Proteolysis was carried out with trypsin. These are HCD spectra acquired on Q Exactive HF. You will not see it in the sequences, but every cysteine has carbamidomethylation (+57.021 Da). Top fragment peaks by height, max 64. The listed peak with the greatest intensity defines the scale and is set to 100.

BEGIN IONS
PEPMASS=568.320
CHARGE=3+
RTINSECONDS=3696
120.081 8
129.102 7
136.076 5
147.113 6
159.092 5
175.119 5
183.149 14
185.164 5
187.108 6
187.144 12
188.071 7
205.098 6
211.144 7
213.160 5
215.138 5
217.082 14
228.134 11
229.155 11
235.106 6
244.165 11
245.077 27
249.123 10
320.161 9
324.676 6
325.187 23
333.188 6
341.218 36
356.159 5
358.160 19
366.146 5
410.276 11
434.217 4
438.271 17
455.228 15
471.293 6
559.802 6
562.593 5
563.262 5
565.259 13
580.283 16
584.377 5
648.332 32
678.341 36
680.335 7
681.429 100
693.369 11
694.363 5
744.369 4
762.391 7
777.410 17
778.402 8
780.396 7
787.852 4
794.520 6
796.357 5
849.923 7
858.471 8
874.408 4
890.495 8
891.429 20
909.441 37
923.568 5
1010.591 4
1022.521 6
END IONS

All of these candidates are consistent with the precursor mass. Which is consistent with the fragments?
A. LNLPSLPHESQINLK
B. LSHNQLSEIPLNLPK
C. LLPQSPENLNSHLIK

It is B, LSHNQLSEIPLNLPK.

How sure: 0.99
Assignments: 129.102 (y1-H2O) | 147.113 (y1) | 183.149 (IP-CO internal) | 211.144 (IP internal) | 217.082 (SE internal) | 228.134 (LN internal) | 244.165 (y2) | 325.187 (PLN internal) | 341.218 (y6^2) | 434.217 (b4-H2O) | 438.271 (IPLN internal) | 455.228 (b8^2) | 471.293 (y4) | 563.262 (b5-NH3) | 580.283 (b5) | 584.377 (y5) | 681.429 (y6) | 693.369 (b6) | 762.391 (b7-H2O) | 780.396 (b7) | 794.520 (y7) | 891.429 (b8-H2O) | 909.441 (b8) | 923.568 (y8) | 1010.591 (y9) | 1022.521 (b9)